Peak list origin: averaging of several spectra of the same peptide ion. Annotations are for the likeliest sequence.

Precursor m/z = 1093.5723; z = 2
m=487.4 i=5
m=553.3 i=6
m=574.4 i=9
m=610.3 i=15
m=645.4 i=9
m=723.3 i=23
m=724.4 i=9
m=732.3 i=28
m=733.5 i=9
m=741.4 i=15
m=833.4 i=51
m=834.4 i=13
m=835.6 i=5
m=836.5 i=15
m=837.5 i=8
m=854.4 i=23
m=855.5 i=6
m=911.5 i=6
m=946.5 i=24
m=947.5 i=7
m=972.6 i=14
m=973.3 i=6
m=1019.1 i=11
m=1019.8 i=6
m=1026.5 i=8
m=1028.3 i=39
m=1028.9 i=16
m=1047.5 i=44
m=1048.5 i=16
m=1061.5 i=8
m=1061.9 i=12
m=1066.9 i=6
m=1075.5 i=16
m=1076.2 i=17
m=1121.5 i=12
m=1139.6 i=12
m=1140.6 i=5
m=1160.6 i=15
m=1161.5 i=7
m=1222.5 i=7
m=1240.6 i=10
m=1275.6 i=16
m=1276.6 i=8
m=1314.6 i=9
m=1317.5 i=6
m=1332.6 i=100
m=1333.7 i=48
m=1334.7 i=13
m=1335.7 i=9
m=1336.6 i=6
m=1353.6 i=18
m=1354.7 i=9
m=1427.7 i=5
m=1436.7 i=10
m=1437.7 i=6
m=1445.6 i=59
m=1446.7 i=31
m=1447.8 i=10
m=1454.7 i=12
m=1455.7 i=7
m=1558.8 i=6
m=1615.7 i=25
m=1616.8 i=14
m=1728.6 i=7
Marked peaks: 487.4: y(4) | 574.4: y(5) | 645.4: y(6) | 732.3: y(7) | 833.4: y(8) | 946.5: y(9) | 1047.5: y(10) | 1160.6: y(11) | 1275.6: y(12) | 1332.6: y(13) | 1445.6: y(14) | 1558.8: y(15) | 1615.7: y(16) | 972.6: y(19)++ | 741.4: b(7) | 854.4: b(8) | 911.5: b(9) | 1026.5: b(10) | 1139.6: b(11) | 1240.6: b(12) | 1353.6: b(13) | 1454.7: b(14) | 1314.6: y(13)-H2O | 1427.7: y(14)-H2O | 553.3: b(5)-H2O | 610.3: b(6)-H2O | 836.5: b(8)-H2O | 1121.5: b(11)-H2O | 1222.5: b(12)-H2O | 1436.7: b(14)-H2O | 723.3: b(7)-H2O or y(14)++ | 834.4: y(8) isotope | 855.5: b(8) isotope | 947.5: y(9) isotope | 1048.5: y(10) isotope | 1140.6: b(11) isotope | 1161.5: y(11) isotope | 1276.6: y(12) isotope | 1333.7: y(13) isotope | 1354.7: b(13) isotope | 1446.7: y(14) isotope | 1455.7: b(14) isotope | 1616.8: y(16) isotope
Interpretation: EISQLGIIGDITLTSASHAM[Oxidation]I
Posterior probability: 99%
PTMs: oxidation on M20; Elemental formula: C94H160N24O33S; Monoisotopic mass: 2185.1300 Da; Share of listed intensity explained: 78%; Source protein: Galectin-3 (Lgals3, P08699); Protein's organism: Rattus norvegicus

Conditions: The biological source of the sample is Rattus norvegicus. The experiment used CID for fragmentation. MS2 resolution: low (0.5 m/z tolerance).